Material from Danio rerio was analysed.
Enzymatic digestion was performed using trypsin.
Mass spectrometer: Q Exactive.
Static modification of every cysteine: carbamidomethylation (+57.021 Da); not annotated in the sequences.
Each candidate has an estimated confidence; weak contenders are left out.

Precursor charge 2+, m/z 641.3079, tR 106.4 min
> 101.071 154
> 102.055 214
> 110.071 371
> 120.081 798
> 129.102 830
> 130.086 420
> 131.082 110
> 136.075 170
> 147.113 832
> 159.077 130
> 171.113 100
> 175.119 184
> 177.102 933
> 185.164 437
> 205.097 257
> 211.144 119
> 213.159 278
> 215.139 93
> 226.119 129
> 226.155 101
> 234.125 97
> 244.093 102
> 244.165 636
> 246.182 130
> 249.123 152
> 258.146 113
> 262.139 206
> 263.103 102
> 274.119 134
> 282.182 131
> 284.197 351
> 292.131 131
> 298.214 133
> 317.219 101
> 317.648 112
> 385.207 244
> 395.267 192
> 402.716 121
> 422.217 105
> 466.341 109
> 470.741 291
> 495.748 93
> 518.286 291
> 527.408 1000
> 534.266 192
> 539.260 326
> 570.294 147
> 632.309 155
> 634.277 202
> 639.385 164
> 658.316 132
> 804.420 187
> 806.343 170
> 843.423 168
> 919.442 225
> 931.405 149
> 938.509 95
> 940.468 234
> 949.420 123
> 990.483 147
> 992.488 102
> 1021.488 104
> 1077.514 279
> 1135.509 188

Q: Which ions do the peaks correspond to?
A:
177.102 a2
147.113 y1
129.102 y1-H2O
120.081 imm. F
130.086 y1-NH3
539.260 y10²⁺
1077.514 y10
205.097 b2
262.139 y2
1135.509 b11
804.420 y7
806.343 b8
632.309 parent-H2O²⁺
990.483 y9
274.119 b3-H2O
292.131 b3
402.716 y7²⁺
244.093 int. ADG
495.748 y9²⁺

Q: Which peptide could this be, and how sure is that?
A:
1. GFSADGRDLTDK (confidence 99%)

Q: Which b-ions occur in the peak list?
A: b2, b3, b8 and b11.